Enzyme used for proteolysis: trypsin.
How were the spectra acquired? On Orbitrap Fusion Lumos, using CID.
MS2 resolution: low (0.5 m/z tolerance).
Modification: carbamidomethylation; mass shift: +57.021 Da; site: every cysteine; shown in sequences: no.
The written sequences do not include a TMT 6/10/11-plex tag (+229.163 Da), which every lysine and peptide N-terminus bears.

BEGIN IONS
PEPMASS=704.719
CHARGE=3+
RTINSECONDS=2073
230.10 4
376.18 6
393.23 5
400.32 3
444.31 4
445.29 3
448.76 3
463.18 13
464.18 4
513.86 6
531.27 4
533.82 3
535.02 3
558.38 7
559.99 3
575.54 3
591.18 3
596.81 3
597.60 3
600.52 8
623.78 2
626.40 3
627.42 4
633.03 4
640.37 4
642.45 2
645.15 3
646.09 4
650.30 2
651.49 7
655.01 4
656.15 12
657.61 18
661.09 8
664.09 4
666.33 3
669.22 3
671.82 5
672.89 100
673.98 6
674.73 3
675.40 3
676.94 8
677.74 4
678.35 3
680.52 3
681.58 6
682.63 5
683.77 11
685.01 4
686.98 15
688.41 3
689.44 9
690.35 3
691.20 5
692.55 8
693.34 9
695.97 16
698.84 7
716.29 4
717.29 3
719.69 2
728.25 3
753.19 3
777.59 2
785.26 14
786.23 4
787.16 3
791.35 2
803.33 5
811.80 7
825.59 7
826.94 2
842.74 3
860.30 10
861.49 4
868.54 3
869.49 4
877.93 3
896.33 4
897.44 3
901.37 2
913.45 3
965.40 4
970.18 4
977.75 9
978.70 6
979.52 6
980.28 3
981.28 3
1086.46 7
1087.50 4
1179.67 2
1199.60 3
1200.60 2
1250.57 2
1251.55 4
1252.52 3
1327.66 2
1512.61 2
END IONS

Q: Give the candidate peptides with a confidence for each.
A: AGSISASGPELQGAGHSK
P(correct): 0.99

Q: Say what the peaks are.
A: y6 785.26 | y2 463.18 | b13-H2O^2+ 683.77 | b8 860.30 | b13^2+ 693.34 | b10 1086.46 | b4 558.38 | y1 376.18 | b7 803.33 | b6 716.29 | b8 M+1 861.49 | y6 M+1 786.23 | b10 M+1 1087.50 | y2 M+1 464.18 | b5 645.15 | b11 1199.60 | y7 913.45 | y16^2+ 877.93 | b11 M+1 1200.60 | b15 1512.61 | b12 1327.66

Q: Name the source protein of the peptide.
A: AHNAK nucleoprotein (AHNAK, A0ABB5UP96), residues 224 to 241 (shared; other genes: 9).

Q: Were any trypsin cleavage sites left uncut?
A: Zero.

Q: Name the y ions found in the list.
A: y1, y2, y6, y7 and y16.

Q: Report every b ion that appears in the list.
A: b4, b5, b6, b7, b8, b10, b11, b12, b13 and b15.